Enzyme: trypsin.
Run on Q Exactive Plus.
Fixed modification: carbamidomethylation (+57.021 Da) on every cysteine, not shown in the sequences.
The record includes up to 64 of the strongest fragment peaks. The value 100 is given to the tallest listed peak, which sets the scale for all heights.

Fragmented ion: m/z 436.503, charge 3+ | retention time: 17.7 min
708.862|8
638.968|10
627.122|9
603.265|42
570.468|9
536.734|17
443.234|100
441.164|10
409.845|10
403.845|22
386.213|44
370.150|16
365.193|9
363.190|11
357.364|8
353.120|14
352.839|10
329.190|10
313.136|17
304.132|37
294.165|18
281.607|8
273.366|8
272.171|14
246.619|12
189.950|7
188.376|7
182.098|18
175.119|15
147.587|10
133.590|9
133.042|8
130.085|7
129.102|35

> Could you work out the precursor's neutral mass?
1306.487 Da = 3 × (m/z − 1.00728).

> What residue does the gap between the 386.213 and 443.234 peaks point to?
Measured gap 57.021 versus residue mass 57.021: a match to glycine (G).

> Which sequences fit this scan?
HRS[+79.9663]EDCGGGPR (99%)

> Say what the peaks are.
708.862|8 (?)
638.968|10 (?)
627.122|9 (?)
603.265|42 (y(6))
570.468|9 (?)
536.734|17 (y(10)-H3PO4++)
443.234|100 (y(5))
441.164|10 (b(8)-H3PO4++)
409.845|10 (?)
403.845|22 (parent-H3PO4+++)
386.213|44 (y(4))
370.150|16 (?)
365.193|9 (?)
363.190|11 (b(3)-H3PO4)
357.364|8 (?)
353.120|14 (b(5)++)
352.839|10 (?)
329.190|10 (y(3))
313.136|17 (?)
304.132|37 (b(5)-H3PO4++)
294.165|18 (b(2))
281.607|8 (?)
273.366|8 (?)
272.171|14 (y(2))
246.619|12 (b(4)-H3PO4++)
189.950|7 (?)
188.376|7 (?)
182.098|18 (b(3)-H3PO4++)
175.119|15 (y(1))
147.587|10 (b(2)++)
133.590|9 (?)
133.042|8 (immonium C(cam))
130.085|7 (?)
129.102|35 (?)

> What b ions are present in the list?
b2 and b5.